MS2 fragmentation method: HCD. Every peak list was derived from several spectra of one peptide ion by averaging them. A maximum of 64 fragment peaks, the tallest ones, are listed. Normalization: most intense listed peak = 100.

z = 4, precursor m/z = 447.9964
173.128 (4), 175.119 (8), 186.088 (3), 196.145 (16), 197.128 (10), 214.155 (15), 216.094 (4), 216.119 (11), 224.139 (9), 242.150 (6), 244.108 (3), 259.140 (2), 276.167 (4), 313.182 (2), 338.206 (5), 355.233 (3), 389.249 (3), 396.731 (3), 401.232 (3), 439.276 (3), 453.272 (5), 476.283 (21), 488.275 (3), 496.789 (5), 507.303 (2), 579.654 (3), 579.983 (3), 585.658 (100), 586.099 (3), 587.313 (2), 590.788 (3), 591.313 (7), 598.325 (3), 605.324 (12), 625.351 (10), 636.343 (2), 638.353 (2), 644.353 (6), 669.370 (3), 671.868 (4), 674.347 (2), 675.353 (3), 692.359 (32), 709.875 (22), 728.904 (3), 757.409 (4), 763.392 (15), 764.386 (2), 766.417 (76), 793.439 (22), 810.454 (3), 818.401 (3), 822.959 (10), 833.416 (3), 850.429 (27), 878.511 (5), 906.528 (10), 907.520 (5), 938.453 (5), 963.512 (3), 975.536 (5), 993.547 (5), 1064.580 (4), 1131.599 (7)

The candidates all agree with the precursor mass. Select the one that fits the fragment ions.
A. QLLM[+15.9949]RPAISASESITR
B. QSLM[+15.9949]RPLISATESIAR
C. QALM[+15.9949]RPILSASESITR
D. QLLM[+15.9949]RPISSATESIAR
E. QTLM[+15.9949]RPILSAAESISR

The answer is A. Matched fragment ions of the b and y series: 14 for A, 2 for B, 12 for C, 5 for D and 3 for E.

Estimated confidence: almost certain, 98%
Fragment ions: 692.36 -> y6, 850.43 -> y8, 476.28 -> y4, 214.16 -> a2, 763.39 -> y7, 605.32 -> y5, 224.14 -> b2-H2O, 175.12 -> y1, 1131.60 -> y11, 644.35 -> y12²⁺, 242.15 -> b2, 338.21 -> b3-NH3, 276.17 -> y2, 757.41 -> b14²⁺, 389.25 -> y3, 963.51 -> y9, 355.23 -> b3, 259.14 -> y2-NH3, 587.31 -> y5-H2O, 674.35 -> y6-H2O, 764.39 -> y7+i